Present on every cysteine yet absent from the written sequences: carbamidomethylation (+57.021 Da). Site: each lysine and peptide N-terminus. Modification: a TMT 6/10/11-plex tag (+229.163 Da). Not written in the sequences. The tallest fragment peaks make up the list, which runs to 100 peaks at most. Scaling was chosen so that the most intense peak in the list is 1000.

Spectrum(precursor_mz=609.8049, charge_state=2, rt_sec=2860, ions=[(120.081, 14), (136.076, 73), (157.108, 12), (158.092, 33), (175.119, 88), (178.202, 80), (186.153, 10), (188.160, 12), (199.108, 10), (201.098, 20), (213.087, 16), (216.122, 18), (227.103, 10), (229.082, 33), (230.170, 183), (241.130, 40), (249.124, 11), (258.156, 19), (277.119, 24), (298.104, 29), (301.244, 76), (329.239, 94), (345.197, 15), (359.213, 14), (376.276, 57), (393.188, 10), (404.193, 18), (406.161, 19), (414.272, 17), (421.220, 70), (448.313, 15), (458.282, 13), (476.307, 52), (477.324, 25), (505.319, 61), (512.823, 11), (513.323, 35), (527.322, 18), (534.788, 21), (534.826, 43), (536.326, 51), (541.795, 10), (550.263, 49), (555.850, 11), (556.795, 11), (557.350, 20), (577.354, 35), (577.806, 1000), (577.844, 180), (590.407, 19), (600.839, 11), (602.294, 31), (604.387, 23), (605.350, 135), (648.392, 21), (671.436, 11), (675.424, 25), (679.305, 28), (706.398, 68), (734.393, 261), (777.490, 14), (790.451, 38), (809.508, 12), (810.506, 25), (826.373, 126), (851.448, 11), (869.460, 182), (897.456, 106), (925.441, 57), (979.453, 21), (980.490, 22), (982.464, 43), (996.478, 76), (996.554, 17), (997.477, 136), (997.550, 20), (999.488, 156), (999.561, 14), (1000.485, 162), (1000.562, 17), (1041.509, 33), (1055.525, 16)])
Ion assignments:
* 577.806 = precursor-CH4SO++
* 734.393 = b(4)
* 230.170 = whole tag
* 869.460 = a(5)
* 605.350 = b(3)
* 826.373 = y(6)-CH4SO
* 897.456 = b(5)
* 329.239 = b(1)
* 175.119 = y(1)
* 301.244 = a(1)
* 136.076 = immonium Y
* 421.220 = y(3)-CH4SO
* 706.398 = a(4)
* 476.307 = b(2)
* 550.263 = y(4)-CH4SO
* 577.354 = a(3)
* 158.092 = y(1)-NH3
* 679.305 = y(5)-CH4SO
* 980.490 = b(6)-CH4SO
* 406.161 = internal-FEE
* 258.156 = y(2)-CH4SO
* 448.313 = a(2)
* 120.081 = immonium F
* 157.108 = y(1)-H2O
Top hit: VFEEYM(+15.99)R (99%)
Chemical formula: C52[13C]4H84N11[15N]O16S | Precursor error: -0.1 ppm | Share of listed intensity explained: 58% | Organism: Mus musculus | Precursor neutral mass: 1217.595 Da

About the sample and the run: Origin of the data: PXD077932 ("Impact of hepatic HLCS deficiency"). The sample was sourced from Mus musculus. Sample details: run type: fraction series; material: liver; genotype: Hlcs floxed; time: 24 h fasted; tmt mix: eGFP-injected control and iCre-injected Hlcs liver knockout; fraction: 16. Peptides were produced with trypsin as the protease. Instrument used: Orbitrap Fusion Lumos. Fragmentation used: HCD.